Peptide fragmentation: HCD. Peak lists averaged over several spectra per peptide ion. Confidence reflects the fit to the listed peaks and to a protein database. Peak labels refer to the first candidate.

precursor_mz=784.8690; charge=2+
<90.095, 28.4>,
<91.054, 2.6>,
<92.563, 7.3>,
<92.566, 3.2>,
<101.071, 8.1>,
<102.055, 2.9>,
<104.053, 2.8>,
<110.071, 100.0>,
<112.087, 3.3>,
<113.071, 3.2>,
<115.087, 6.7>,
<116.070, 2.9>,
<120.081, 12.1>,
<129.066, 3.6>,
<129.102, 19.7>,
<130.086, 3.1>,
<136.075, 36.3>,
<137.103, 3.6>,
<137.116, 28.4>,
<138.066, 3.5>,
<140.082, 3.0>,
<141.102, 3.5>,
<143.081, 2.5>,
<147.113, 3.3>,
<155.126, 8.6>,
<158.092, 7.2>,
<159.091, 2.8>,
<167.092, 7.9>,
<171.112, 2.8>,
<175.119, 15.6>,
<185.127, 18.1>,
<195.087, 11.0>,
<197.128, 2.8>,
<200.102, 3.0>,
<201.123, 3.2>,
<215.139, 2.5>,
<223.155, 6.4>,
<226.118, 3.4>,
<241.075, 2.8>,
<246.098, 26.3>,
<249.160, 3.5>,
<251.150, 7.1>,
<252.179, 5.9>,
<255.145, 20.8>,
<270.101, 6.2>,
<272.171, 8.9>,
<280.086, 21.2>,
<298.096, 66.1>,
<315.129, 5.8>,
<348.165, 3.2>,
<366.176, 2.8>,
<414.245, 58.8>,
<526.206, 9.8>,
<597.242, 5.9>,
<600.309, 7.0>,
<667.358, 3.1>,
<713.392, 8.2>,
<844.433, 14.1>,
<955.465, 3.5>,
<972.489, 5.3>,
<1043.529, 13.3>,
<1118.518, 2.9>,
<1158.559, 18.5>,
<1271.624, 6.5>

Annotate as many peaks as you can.
175.119 is y1 | 272.171 is y2 | 414.245 is y4 | 600.309 is y6 | 713.392 is y7 | 844.433 is y8 | 972.489 is y9 | 1043.529 is y10 | 1158.559 is y11 | 298.096 is b2 | 526.206 is b4 | 597.242 is b5 | 158.092 is y1-NH3 | 255.145 is y2-NH3 | 955.465 is y9-NH3 | 280.086 is b2-H2O | 270.101 is a2 | 115.087 is int AA-CO | 143.081 is int AA | 185.127 is int IA | 200.102 is int AQ | 223.155 is int HL-CO | 251.150 is int HL | 315.129 is int DAQ | 366.176 is int HLD | 101.071 is immonium Q | 104.053 is immonium M | 110.071 is immonium H | 112.087 is immonium R-NH3

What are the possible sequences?
C(+57.02)HLDAQMIADAAPR
Chance of being right: 0.99

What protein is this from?
Hydrogenase maturation factor HypB (hypB, P0AAN3), residues 166 to 179.

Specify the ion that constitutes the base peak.
mz=110.071; ion=immonium H; description=the immonium ion of histidine